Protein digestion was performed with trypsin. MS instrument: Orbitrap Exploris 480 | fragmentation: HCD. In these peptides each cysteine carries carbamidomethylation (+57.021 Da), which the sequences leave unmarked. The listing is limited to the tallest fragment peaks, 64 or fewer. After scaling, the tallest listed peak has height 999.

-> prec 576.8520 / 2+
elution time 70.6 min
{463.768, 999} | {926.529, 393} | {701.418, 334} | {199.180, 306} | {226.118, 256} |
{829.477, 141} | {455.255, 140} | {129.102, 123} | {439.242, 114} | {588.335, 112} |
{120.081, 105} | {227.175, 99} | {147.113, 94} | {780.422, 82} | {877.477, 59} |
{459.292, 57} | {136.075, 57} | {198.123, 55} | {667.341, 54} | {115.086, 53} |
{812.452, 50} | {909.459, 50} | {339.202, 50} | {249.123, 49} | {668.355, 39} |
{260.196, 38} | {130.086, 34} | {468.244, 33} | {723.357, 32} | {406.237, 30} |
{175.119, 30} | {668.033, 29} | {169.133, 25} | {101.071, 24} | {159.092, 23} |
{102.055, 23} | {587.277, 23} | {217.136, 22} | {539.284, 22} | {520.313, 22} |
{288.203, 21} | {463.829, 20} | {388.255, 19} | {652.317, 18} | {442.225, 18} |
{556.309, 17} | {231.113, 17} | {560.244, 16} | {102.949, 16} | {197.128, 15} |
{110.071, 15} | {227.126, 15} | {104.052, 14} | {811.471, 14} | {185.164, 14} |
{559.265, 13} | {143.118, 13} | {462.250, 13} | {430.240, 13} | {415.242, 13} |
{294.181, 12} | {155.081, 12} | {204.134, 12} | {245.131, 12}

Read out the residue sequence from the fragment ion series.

The precursor at m/z 576.8520 with charge 2+ has a neutral mass of 1151.689 Da.

From the C-terminus, the y series, with water plus one proton (19.018) as its origin:
y1 147.113: +128.095 = K
y2 260.196: +113.083 = L/I
y3 388.255: +128.059 = Q
y4 459.292: +71.037 = A
y5 588.335: +129.043 = E
y6 701.418: +113.083 = L/I
y7 829.477: +128.059 = Q
y8 926.529: +97.052 = P
From the final y ion to the full peptide (MH+): 226.17 = tentatively L/I + L/I

These steps get as far as {226.17}PQLEAQLK, leaving the gaps open. L stands for leucine or isoleucine, which have the same mass.

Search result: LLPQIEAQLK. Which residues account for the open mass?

LL accounts for the 226.17 gap (calc. 226.168).
The peptide's calculated mass is 1151.691 Da.

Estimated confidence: 99%
Matched peaks: 101.071 = imm. Q, 102.055 = imm. E, 129.102 = y_1-H2O, 130.086 = y_1-NH3, 147.113 = y_1, 198.123 = PQ-CO internal, 199.180 = a_2, 226.118 = PQ internal, 227.175 = b_2, 260.196 = y_2, 339.202 = LPQ internal, 388.255 = y_3, 406.237 = y_7-H2O^2, 415.242 = y_7^2, 455.255 = y_8-NH3^2, 459.292 = y_4, 463.768 = y_8^2, 468.244 = PQIE internal, 520.313 = y_9^2, 539.284 = PQIEA internal, 588.335 = y_5, 667.341 = PQIEAQ internal, 701.418 = y_6, 811.471 = y_7-H2O, 812.452 = y_7-NH3, 829.477 = y_7, 926.529 = y_8